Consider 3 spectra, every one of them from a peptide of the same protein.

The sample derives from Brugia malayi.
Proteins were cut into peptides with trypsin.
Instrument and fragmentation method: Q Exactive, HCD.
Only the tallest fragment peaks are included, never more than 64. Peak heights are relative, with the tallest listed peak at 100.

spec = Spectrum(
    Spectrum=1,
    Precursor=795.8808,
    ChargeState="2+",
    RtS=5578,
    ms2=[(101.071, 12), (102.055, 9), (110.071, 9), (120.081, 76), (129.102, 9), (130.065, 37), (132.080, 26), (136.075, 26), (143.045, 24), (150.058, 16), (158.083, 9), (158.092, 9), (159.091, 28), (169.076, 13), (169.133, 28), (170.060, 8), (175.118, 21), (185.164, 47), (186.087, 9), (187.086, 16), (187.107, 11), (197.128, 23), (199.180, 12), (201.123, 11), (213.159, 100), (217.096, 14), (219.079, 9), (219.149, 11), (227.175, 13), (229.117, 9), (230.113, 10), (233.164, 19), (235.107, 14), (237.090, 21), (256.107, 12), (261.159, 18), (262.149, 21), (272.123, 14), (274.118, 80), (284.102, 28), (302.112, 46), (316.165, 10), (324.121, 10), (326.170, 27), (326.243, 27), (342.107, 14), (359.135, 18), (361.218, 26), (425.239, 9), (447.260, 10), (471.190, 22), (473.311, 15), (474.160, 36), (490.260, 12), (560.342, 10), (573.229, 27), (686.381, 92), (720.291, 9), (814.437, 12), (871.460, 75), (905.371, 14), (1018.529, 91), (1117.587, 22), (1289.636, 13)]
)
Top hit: DWGDVFGQPVEVSR (99%)
Fragment matches: 175.12 (y1), 262.15 (y2), 361.22 (y3), 490.26 (y4), 686.38 (y6), 814.44 (y7), 871.46 (y8), 1018.53 (y9), 1117.59 (y10), 1289.64 (y12), 302.11 (b2), 359.14 (b3), 474.16 (b4), 573.23 (b5), 720.29 (b6), 905.37 (b8), 158.09 (y1-17), 284.10 (b2-18), 274.12 (a2), 169.13 (int PV-28), 186.09 (int GQ), 187.11 (int VS), 197.13 (int PV), 201.12 (int VE-28), 229.12 (int VE), 272.12 (int GDV), 326.17 (int PVE), 425.24 (int PVEV), 101.07 (imm(Q)), 102.06 (imm(E)), 120.08 (imm(F)), 159.09 (imm(W))

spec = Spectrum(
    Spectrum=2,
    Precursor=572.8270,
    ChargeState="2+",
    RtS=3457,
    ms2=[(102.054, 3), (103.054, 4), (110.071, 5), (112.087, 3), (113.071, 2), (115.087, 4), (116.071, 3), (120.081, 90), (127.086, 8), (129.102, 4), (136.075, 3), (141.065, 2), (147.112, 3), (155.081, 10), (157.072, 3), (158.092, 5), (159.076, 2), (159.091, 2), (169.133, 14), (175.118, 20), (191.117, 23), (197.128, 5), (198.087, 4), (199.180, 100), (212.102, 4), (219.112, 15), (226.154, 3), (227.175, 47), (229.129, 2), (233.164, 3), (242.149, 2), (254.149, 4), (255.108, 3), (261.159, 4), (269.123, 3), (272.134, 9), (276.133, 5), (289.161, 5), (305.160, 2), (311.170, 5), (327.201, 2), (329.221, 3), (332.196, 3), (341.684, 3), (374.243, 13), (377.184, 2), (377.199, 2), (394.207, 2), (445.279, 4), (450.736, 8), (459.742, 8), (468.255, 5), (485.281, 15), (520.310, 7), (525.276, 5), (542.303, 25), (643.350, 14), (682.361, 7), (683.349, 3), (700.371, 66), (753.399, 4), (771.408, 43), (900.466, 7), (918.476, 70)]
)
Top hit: LIFAGTGPVNR (99%)
Fragment matches: 175.12 (y1), 289.16 (y2), 485.28 (y4), 542.30 (y5), 643.35 (y6), 700.37 (y7), 771.41 (y8), 918.48 (y9), 459.74 (y9(2+)), 227.18 (b2), 374.24 (b3), 445.28 (b4), 158.09 (y1-17), 272.13 (y2-17), 468.26 (y4-17), 525.28 (y5-17), 682.36 (y7-18), 683.35 (y7-17), 341.68 (y7-18(2+)), 753.40 (y8-18), 377.20 (y8-18(2+)), 900.47 (y9-18), 450.74 (y9-18(2+)), 199.18 (a2), 127.09 (int GP-28), 141.07 (int GT-18), 155.08 (int GP), 159.08 (int GT), 169.13 (int PV-28), 191.12 (int FA-28), 197.13 (int PV), 219.11 (int FA), 233.16 (int IF-28), 254.15 (int GPV), 261.16 (int IF), 276.13 (int FAG), 311.17 (int PVN), 332.20 (int IFA), 112.09 (imm(R-17)), 120.08 (imm(F))

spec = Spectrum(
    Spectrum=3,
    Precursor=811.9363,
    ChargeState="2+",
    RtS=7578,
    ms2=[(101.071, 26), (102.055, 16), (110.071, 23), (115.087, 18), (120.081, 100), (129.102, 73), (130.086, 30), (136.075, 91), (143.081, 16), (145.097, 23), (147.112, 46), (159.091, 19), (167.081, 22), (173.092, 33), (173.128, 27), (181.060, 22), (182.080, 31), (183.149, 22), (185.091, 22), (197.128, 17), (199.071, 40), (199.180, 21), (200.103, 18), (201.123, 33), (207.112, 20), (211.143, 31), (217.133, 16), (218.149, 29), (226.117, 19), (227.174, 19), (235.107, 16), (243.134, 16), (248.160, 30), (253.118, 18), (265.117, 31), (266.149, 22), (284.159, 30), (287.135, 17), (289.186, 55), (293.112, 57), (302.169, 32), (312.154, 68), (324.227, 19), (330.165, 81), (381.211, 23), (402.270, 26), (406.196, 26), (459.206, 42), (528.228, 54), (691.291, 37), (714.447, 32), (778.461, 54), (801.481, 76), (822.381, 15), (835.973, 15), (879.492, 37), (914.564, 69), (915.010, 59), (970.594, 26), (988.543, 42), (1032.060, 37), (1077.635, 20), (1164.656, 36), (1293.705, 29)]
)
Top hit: (ac)-SSIESYLSAQILAAK (99%)
Fragment matches: 147.11 (y1), 218.15 (y2), 289.19 (y3), 402.27 (y4), 714.45 (y7), 801.48 (y8), 914.56 (y9), 1077.64 (y10), 1164.66 (y11), 1293.71 (y12), 330.17 (b3), 459.21 (b4), 822.38 (b7), 129.10 (y1-18), 130.09 (y1-17), 201.12 (y2-17), 199.07 (b2-18), 312.15 (b3-18), 528.23 (b5-18), 691.29 (b6-18), 102.06 (a1), 302.17 (a3), 115.09 (int AA-28), 143.08 (int AA), 199.18 (int IL-28), 200.10 (int AQ), 227.17 (int IL), 243.13 (int IE), 287.14 (int SAQ), 101.07 (imm(Q)), 136.08 (imm(Y))

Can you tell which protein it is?
Cytosol aminopeptidase domain-containing protein (Bma-lap-2, A0A4E9FSX9).

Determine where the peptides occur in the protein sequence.
SSIESYLSAQILAAK (2-16), LIFAGTGPVNR (78-88), DWGDVFGQPVEVSR (399-412).

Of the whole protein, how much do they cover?
Residue count: 40 covered of 510 total (8%).